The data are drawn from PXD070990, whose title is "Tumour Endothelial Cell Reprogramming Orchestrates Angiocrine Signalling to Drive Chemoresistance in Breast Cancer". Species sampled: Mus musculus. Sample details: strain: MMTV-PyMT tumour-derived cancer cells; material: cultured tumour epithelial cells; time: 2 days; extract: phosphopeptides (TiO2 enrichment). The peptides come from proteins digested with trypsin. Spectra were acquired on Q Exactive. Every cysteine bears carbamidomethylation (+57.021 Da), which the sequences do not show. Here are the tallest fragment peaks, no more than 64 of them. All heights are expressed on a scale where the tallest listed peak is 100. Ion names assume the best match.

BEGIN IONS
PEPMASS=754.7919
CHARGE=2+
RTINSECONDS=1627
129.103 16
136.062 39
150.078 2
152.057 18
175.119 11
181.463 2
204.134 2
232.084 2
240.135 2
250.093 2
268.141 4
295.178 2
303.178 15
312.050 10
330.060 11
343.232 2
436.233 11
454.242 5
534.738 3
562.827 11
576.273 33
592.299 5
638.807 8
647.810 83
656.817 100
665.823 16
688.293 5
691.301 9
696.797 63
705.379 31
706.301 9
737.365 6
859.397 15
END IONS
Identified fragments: y1 +R = 175.119; y2 +Q = 303.178; y5 +SGE = 576.273; y6 +D = 691.301; y8-H3PO4 = 859.397; b2-H2O = 268.141; b4-H3PO4 = 454.242
Ranked matches:
- ERS(+79.97)VS(+79.97)VDSGEQR (prob. 0.90)
Chemical formula: C52H91N19O29P2
Calculated mass: 1507.5705 Da
Mass error: -0.9 ppm
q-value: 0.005
Source protein: B-cell CLL/lymphoma 9-like protein (Bcl9l, Q67FY2)
Location: 114-125
Organism: Mus musculus
Observed mass: 1507.569 Da
Residues whose order the peaks leave open: E1-V6, S8-E10